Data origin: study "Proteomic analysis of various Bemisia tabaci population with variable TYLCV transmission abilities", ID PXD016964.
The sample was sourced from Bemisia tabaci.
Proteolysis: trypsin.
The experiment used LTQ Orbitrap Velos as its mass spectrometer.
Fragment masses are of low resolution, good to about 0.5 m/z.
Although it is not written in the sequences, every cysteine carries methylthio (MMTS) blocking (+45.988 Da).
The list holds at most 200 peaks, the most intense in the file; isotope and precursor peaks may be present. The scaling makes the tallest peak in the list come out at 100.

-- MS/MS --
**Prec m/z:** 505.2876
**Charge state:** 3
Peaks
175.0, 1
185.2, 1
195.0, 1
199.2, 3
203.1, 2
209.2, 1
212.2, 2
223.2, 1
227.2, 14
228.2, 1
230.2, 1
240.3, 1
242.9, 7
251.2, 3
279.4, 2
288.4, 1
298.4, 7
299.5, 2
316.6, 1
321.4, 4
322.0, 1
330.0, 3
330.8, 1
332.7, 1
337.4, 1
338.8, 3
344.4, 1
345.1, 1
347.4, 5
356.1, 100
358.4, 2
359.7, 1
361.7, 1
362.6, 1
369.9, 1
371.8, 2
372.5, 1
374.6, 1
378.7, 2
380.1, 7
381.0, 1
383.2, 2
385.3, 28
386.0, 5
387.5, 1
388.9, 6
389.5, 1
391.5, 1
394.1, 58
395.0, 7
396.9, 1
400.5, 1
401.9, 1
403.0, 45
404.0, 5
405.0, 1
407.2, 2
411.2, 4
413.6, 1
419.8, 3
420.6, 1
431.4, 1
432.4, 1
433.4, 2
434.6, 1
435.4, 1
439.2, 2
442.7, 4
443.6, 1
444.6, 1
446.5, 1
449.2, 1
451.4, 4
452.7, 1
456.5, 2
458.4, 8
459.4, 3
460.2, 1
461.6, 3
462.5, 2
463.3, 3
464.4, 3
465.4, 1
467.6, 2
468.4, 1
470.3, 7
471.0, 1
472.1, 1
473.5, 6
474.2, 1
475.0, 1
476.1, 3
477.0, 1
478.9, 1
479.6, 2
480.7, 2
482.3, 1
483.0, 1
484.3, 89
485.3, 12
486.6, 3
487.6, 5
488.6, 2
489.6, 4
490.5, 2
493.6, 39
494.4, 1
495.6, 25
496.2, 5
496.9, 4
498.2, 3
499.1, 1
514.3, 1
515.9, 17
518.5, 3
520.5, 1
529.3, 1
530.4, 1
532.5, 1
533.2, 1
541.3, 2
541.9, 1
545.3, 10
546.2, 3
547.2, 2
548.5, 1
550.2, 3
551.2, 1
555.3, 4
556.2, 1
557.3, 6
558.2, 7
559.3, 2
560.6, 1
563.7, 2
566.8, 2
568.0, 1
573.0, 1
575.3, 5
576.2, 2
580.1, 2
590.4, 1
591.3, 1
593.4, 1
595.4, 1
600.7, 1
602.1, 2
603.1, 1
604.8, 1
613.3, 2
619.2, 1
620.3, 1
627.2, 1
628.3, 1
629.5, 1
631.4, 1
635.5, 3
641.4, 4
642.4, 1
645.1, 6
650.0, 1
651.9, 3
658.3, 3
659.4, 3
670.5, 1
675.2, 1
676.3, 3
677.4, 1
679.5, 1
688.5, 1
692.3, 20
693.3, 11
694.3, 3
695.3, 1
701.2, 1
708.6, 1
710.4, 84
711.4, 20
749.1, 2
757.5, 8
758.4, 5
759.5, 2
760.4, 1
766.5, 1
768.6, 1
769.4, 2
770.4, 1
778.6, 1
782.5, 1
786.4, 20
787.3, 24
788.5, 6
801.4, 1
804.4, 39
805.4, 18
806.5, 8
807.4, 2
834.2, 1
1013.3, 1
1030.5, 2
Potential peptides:
1. QPHLVTQPEPVLR (high)
PTMs: none; Formula: C68H112N20O19; Calculated mass: 1512.8413 Da; Bonds covered: 4 of 12; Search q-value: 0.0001; Protein: Cuticle protein (BEMITA_LOCUS8032, A0A9P0AAP2); Position in protein: 40-52; Neutral mass: 1512.841 Da
Fragment matches: 356.1 is y6^2, 394.1 is b7-H2O^2 or b7-NH3^2, 403.0 is b7^2, 419.8 is y7^2, 470.3 is y8^2, 484.3 is y4, 485.3 is y4+i, 515.9 is b9^2, 557.3 is b5-H2O, 575.3 is b5, 576.2 is b5+i, 676.3 is b6, 677.4 is b6+i, 710.4 is y6, 711.4 is y6+i, 786.4 is b7-H2O, 787.3 is b7-NH3, 788.5 is b7-NH3+i, 804.4 is b7, 805.4 is b7+i